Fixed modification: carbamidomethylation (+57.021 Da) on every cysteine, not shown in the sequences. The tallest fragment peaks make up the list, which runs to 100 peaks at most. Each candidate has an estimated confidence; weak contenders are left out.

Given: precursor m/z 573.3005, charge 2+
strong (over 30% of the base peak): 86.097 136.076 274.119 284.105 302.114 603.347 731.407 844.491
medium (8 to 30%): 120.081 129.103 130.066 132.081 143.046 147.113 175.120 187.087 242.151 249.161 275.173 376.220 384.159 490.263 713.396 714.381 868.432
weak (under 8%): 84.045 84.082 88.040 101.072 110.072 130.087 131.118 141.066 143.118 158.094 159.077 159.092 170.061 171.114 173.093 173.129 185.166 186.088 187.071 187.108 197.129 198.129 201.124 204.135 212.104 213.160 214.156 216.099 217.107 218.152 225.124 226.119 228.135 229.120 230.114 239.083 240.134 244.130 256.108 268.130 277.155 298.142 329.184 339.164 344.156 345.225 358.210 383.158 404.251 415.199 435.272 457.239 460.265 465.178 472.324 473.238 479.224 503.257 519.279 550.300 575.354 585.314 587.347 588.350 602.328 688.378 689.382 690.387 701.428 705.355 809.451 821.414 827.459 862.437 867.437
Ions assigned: y1 (147.11), y2 (218.15), y3 (275.17), y4 (376.22), y5 (490.26), y6 (603.35), y7 (731.41), y8 (844.49), b2 (302.11), b3 (415.20), y1-H2O (129.10), y1-NH3 (130.09), y2-NH3 (201.12), y4-H2O (358.21), y5-NH3 (473.24), y7-H2O (713.40), y7-NH3 (714.38), y8-NH3 (827.46), b2-H2O (284.11), a1 (88.04), a2 (274.12), int(TG-H2O) (141.07), int(TG) (159.08), int(TGA-H2O) (212.10), int(LQ-CO) (214.16), int(NT) (216.10), int(IN) (228.14), int(TGA) (230.11), int(LQ) (242.15), int(INT) (329.18), int(NTGA) (344.16), int(QINT) (457.24), Imm-Q-NH3 (84.05), Imm-K-NH3 (84.08), Imm-L/I (86.10), Imm-Q (101.07), Imm-W (159.09)
Best match: DWLQINTGAK
Confidence: 0.99
PTMs: none; Formula: C51H80N14O16; Monoisotopic mass: 1144.5877 Da; Bonds covered: 8 of 9

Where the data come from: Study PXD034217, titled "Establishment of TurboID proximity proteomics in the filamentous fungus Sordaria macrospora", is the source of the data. Sample origin: Sordaria macrospora. Experimental condition: material: mycelium; medium: Sordaria Westergaard's medium with 50 nM biotin and 40 mg/L arginine; time: 4 days growth; treatment: biotin boost 10 µM, 30 min; extract: biotin affinity purification (Strep-Tactin). Proteins were cut into peptides with trypsin. Spectra were acquired on Q Exactive HF. Charge deconvolution was applied to those fragments whose charge was readable.